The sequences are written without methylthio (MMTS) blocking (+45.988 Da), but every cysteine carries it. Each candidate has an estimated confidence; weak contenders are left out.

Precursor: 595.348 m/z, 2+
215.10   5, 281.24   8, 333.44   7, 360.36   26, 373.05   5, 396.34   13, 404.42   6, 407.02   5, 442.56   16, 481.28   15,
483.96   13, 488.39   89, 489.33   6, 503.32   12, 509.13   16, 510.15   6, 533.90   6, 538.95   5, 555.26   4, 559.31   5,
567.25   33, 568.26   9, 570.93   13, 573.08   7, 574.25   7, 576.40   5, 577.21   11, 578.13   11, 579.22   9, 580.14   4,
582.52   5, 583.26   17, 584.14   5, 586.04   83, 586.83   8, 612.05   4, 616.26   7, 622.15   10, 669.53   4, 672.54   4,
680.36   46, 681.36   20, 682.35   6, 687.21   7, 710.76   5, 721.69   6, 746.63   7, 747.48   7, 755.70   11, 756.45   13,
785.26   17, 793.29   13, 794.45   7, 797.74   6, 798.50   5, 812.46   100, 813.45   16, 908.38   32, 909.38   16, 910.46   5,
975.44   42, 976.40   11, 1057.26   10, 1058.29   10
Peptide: LTYPVLGIEGK, 98%
Monoisotopic mass: 1188.6754 Da
Intensity explained: 44%
Cleavages seen: 5 of 10
Precursor neutral mass: 1188.681 Da
Interpreted peaks: {"215.10": "b(2)", "360.36": "b(3)-H2O", "488.39": "y(9)++", "503.32": "y(5)", "538.95": "y(10)++", "574.25": "b(5)", "586.04": "parent-H2O++", "616.26": "y(6)", "669.53": "b(6)-H2O", "687.21": "b(6)", "812.46": "y(8)", "813.45": "y(8) iso1", "975.44": "y(9)", "976.40": "y(9) iso1"}

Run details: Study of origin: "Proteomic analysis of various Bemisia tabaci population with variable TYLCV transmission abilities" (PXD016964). Taxonomy: Bemisia tabaci. Recorded for this sample: material: whole adult insects; medium: cotton seedlings. Digested with trypsin. Spectra from LTQ Orbitrap Velos. Low-resolution MS/MS; allow 0.5 m/z on fragment masses.